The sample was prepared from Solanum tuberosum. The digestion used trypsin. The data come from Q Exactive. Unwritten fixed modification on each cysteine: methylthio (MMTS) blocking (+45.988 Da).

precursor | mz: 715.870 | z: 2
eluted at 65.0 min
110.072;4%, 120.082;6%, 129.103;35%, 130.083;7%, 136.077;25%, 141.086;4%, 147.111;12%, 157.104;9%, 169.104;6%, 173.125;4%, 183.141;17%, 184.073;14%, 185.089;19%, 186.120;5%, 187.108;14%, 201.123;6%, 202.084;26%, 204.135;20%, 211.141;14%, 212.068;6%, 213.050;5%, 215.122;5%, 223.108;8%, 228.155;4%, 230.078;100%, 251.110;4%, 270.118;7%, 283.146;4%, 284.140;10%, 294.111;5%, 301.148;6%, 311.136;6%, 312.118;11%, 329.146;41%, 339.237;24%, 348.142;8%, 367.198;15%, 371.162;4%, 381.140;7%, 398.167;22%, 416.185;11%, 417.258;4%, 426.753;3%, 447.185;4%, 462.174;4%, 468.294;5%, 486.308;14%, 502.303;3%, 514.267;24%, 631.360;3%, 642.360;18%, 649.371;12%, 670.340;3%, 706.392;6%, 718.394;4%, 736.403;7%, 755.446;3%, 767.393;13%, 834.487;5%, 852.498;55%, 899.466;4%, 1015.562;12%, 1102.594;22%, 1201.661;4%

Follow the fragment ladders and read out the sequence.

With a charge of 2+, the precursor at m/z 715.870 amounts to 1429.725 Da as a neutral molecule.

Series: y; read from: C-terminus; start: water plus a proton (19.018):
y1 147.111: +128.093 = K
y2 204.135: +57.024 = G
y3 367.198: +163.063 = Y
y4 514.267: +147.069 = F
y5 642.360: +128.093 = K
y6 755.446: +113.086 = L/I
y7 852.498: +97.052 = P
y8 1015.562: +163.064 = Y
y9 1102.594: +87.032 = S
y10 1201.661: +99.067 = V
Difference between MH+ and the last y ion: 229.07 = a gap that fits D + N (order open)

b ladder (N-terminus first), start = proton (1.007):
b2 230.078: +229.071 = a gap that fits D + N (order open)
b3 329.146: +99.068 = V

These steps get as far as [gap 229.071]VSYPLKFYGK, leaving the gaps open. Each L may be isoleucine.

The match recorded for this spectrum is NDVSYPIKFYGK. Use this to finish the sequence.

ND accounts for the 229.071 gap (calc. 229.070).
Its calculated mass is 1429.724 Da, and the precursor gives 1429.725.

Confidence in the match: very high
Assigned peaks: {"imm F": 120.08, "y1-H2O": 129.10, "imm Y": 136.08, "y1": 147.11, "y2-NH3": 187.11, "a2": 202.08, "y2": 204.14, "b2-H2O": 212.07, "b2-NH3": 213.05, "b2": 230.08, "a3": 301.15, "b3-H2O": 311.14, "b3-NH3": 312.12, "b3": 329.15, "int(PIK)": 339.24, "y3": 367.20, "b4-H2O": 398.17, "y7^2": 426.75, "int(PIKF)": 486.31, "int(YPIK)": 502.30, "y4": 514.27, "y5": 642.36, "int(PIKFY)": 649.37, "int(PIKFYG)": 706.39, "y6": 755.45, "y7": 852.50, "b8-H2O": 899.47, "y8": 1015.56, "y9": 1102.59, "y10": 1201.66}